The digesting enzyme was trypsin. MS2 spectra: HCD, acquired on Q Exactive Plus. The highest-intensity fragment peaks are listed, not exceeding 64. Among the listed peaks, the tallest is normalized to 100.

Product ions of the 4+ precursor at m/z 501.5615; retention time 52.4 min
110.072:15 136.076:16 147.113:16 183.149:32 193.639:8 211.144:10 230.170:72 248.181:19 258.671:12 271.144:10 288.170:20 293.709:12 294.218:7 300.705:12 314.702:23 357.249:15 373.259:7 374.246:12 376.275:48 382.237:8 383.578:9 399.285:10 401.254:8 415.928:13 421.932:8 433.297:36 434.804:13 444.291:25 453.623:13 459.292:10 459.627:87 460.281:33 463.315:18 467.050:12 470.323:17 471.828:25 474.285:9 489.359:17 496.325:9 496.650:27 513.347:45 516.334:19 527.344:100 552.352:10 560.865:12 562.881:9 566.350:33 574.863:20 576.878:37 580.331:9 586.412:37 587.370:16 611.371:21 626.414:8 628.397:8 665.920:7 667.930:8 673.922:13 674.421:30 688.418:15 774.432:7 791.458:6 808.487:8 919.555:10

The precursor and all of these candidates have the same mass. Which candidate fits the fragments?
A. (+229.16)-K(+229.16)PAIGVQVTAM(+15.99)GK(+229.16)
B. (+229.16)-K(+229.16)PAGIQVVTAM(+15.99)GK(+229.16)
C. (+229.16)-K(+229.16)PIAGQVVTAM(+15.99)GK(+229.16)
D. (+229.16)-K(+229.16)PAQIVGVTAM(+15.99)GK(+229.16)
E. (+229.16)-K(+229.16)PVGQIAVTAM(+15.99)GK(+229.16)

Selected: C, (+229.16)-K(+229.16)PIAGQVVTAM(+15.99)GK(+229.16). b and y ions matched: 8 for A, 8 for B, 10 for C, 6 for D and 6 for E.

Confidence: secure
Fragment matches:
ion	m/z
b6 2+	527.344
tag ion	230.170
y1	376.275
b7 2+	576.878
y2	433.297
y3-CH4SO	516.334
b5 2+	463.315
y4-CH4SO	587.370
y5-CH4SO	688.418
b4 2+	434.804
b3 2+	399.285
y3	580.331
b9-H2O 2+	667.930
b8 2+	626.414
b1 2+	294.218